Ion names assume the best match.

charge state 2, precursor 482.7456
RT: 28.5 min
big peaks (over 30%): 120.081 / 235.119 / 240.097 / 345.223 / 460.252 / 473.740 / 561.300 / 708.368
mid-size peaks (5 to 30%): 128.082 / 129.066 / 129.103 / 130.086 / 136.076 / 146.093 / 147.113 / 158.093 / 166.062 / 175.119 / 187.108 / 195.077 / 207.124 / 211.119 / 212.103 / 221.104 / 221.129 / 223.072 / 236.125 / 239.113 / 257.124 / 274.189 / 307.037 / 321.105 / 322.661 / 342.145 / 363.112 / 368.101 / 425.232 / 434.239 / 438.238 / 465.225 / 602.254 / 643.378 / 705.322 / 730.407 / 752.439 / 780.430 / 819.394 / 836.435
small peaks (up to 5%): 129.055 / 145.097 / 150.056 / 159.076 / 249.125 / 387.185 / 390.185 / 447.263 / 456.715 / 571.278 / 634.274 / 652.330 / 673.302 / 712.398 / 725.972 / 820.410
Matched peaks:
* 120.081 = immonium F
* 158.093 = y1-NH3+
* 175.119 = y1+
* 221.129 = internal FT-CO
* 239.113 = b2-H2O+
* 240.097 = b2-NH3+
* 249.125 = internal FT
* 257.124 = b2+
* 274.189 = y2+
* 345.223 = y3+
* 387.185 = internal TDAV
* 460.252 = y4+
* 473.740 = precursor-H2O++
* 561.300 = y5+
* 602.254 = b5-H2O+
* 673.302 = b6-H2O+
* 708.368 = y6+
* 819.394 = y7-NH3+
* 836.435 = y7+
Proposed peptide: QQFTDAVR 99%
Elemental formula: C41H65N13O14 | Monoisotopic mass: 963.4774 Da | Error: -0.8 ppm | Share of listed intensity explained: 57% | Cleavages seen: 7 of 7 | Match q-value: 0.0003 | Taxon: Aspergillus oryzae | Measured neutral mass: 963.477 Da | Order not shown by the fragments: none

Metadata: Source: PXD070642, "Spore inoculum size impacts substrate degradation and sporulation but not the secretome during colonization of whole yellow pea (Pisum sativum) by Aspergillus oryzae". Species listed for the study: Lathyrus oleraceus and Aspergillus oryzae RIB40. The sample: material: aqueous extract of colonized pea; time: 7 days; medium: whole yellow pea (solid-state fermentation). The proteins were cleaved with trypsin. Note that the instrument was Orbitrap Exploris 480.